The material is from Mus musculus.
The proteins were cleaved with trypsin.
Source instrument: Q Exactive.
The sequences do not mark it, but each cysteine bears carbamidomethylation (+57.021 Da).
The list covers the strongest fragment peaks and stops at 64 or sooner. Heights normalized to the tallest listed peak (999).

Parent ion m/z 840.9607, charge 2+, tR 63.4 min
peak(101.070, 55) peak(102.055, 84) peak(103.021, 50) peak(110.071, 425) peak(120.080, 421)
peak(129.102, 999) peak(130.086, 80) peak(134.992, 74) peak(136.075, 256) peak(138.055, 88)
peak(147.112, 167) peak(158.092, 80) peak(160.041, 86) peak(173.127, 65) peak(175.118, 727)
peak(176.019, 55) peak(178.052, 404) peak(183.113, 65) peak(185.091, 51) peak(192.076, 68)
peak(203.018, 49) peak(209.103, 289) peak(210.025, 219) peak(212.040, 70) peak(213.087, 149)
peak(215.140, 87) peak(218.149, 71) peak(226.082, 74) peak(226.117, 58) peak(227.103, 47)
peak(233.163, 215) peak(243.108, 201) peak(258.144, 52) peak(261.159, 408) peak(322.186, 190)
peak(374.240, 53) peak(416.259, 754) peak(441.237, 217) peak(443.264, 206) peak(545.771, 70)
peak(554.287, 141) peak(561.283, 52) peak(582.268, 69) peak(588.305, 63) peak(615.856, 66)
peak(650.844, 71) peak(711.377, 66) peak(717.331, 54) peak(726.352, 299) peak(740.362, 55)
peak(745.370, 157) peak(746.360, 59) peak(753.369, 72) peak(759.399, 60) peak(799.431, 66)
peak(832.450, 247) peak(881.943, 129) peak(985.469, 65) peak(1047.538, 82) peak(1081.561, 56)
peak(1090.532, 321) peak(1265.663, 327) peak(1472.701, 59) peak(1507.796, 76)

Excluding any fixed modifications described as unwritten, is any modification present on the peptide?
The answer is no.

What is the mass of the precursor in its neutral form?
Mass (neutral) 1679.907 Da, computed as (m/z − 1.00728) × 2.

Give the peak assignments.
175.12 [y1 +R], 416.26 [y4 +AAV], 588.31 [y6 +GD], 441.24 [y8²⁺ +HR], 554.29 [y10²⁺ +PE], 261.16 [b2 +FL], 374.24 [b3 +L], 1265.66 [b11], 158.09 [y1-NH3], 1090.53 [y10-NH3], 545.77 [y10-NH3²⁺], 443.26 [b4-H2O], 233.16 [a2], 832.45 [precursor-NH3²⁺], 227.10 [internal-PE], 102.06 [imm E], 110.07 [imm H], 120.08 [imm F]

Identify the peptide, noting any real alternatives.
FLLSLPEHRGDAAVR
ID confidence: 0.99

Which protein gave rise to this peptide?
26S proteasome non-ATPase regulatory subunit 6 (Psmd6, Q99JI4), residues 24 to 38.

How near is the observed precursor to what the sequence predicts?
The calculated m/z comes out at 840.9626, for an error of -2.3 ppm.